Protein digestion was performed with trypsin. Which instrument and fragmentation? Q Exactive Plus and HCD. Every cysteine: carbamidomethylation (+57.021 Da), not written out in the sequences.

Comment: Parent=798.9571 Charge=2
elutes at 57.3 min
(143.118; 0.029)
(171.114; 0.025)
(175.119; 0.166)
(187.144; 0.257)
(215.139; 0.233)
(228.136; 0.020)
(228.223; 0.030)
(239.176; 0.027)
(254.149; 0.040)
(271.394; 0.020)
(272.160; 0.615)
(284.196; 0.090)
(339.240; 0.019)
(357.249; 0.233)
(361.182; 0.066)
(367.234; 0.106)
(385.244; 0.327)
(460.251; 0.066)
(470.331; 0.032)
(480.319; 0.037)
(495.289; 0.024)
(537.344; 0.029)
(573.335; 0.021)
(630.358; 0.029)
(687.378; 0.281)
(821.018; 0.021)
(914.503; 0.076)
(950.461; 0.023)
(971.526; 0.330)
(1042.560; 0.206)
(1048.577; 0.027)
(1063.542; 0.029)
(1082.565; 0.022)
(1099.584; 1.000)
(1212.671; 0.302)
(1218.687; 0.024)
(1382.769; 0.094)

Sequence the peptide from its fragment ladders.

The precursor appears at m/z 798.9571 with charge 2+; its neutral mass is 1595.900 Da.

y series from the C-terminal end, starting value H2O + H+ (19.018):
y1 175.119: +156.101 = R
y? 361.182: +186.063 = a gap consistent with W, or A + D, or E + G
y? 460.251: +99.069 = V
y? 573.335: +113.084 = L/I
y? 630.358: +57.023 = G
y? 687.378: +57.020 = G
y? 914.503: +227.125 = a gap consistent with A + R, or L/I + N, or Q + V
y? 971.526: +57.023 = G
y? 1042.560: +71.034 = A
y? 1099.584: +57.024 = G
y? 1212.671: +113.087 = L/I
y? 1382.769: +170.098 = a gap consistent with A + V, or G + L/I
From the last y ion to the intact peptide (MH+): 214.14 = a gap consistent with L/I + T

Beginning at a proton (1.007), read the b ions from the N-terminus:
b2 215.139: +214.132 = a gap consistent with L/I + T
b3 272.160: +57.021 = G
b4 385.244: +113.084 = L/I

Partial sequence: <214.132>GLLGAG<227.125>GGLV<186.063>R. Read L as L or I.

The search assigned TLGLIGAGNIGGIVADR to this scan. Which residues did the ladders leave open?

214.132 = TL (calculated 214.132)
227.125 = NI (calculated 227.127)
186.063 = AD (calculated 186.064)
Total: 1595.900 Da calculated, 1595.900 Da from the precursor.

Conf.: 0.99
Fragment matches: y1 = 175.119 | y3 = 361.182 | y4 = 460.251 | y5 = 573.335 | y6 = 630.358 | y7 = 687.378 | y9 = 914.503 | y10 = 971.526 | y11 = 1042.560 | y12 = 1099.584 | y13 = 1212.671 | y15 = 1382.769 | b2 = 215.139 | b3 = 272.160 | b4 = 385.244 | y12-17 = 1082.565 | b3-18 = 254.149 | b4-18 = 367.234 | b5-18 = 480.319 | b6-18 = 537.344 | a2 = 187.144 | a4 = 357.249 | internal LG-28 = 143.118 | internal LG = 171.114 | internal NI = 228.136 | internal LGL = 284.196